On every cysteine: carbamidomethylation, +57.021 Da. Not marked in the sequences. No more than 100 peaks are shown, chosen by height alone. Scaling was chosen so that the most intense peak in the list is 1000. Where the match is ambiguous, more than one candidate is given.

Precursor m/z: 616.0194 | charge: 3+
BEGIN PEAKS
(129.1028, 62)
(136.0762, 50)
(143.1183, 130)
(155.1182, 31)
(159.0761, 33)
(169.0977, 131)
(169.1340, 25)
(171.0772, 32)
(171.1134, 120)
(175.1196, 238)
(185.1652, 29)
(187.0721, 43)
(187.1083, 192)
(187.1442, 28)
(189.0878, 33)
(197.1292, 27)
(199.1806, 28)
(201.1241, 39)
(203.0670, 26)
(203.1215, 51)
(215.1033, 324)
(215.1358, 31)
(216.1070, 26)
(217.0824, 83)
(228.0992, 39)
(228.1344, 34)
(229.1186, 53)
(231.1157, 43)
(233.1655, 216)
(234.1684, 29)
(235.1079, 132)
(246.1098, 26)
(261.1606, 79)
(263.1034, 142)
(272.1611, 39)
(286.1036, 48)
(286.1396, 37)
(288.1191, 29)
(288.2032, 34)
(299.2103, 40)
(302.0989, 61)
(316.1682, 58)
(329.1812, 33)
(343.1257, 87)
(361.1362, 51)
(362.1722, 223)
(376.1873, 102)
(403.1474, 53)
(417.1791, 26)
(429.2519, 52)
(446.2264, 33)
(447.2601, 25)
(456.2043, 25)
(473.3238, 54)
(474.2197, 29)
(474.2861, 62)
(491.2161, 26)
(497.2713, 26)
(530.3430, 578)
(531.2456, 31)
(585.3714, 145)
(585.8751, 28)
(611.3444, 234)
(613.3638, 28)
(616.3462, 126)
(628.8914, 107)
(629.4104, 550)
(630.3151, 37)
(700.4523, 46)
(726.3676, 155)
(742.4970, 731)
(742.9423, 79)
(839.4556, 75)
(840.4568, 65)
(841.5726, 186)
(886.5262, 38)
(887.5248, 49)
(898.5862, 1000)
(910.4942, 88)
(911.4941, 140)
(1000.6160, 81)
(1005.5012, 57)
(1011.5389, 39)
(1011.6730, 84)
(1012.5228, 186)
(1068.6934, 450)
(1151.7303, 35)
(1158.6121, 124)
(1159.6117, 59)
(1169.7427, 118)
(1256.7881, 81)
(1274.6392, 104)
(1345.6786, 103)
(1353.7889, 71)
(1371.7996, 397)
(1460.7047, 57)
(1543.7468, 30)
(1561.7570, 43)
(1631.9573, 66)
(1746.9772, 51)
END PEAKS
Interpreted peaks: GL-CO internal = 143.1183, TG internal = 159.0761, ST-H2O internal = 171.0772, GL internal = 171.1134, y1 = 175.1196, a2 = 187.1083, ST internal = 189.0878, LD-CO internal = 201.1241, DS internal = 203.0670, b2 = 215.1033, b2 iso1 = 216.1070, STG-H2O internal = 228.0992, GLG internal = 228.1344, LD internal = 229.1186, FL-CO internal = 233.1655, FL-CO internal iso1 = 234.1684, DF-CO internal = 235.1079, STG internal = 246.1098, FL internal = 261.1606, DF internal = 263.1034, TGL internal = 272.1611, GLK internal = 299.2103, TGLG internal = 329.1812, DSTG internal = 361.1362, b3 = 362.1722, DFL internal = 376.1873, y4 = 473.3238, DFLD internal = 491.2161, y5 = 530.3430, y12^2 = 585.3714, y12^2 iso1 = 585.8751, y13^2 = 628.8914, y6 = 629.4104, y7 = 742.4970, y15^2 = 742.9423, y8 = 841.5726, y9 = 898.5862, b10 = 1005.5012, y10 = 1011.6730, y11 = 1068.6934, y12-H2O = 1151.7303, y12 = 1169.7427, y14-H2O = 1353.7889, y14 = 1371.7996, y16 = 1631.9573, y17 = 1746.9772
Best hit: VDFLDSTGLGVLVGGLKR, 0.99
PTMs: none | Theoretical neutral mass: 1845.0360 Da | Backbone bonds with an ion: 15 of 17 | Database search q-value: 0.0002 | Taxon: Streptomyces rimosus | Residues the ladder does not order: G15-K17

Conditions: organism=Streptomyces rimosus subsp. rimosus. Experimental condition: material: cells. Proteolytic enzyme: trypsin. Acquired on Q Exactive HF. Fragments with a clear isotope pattern were recalculated as singly charged ions.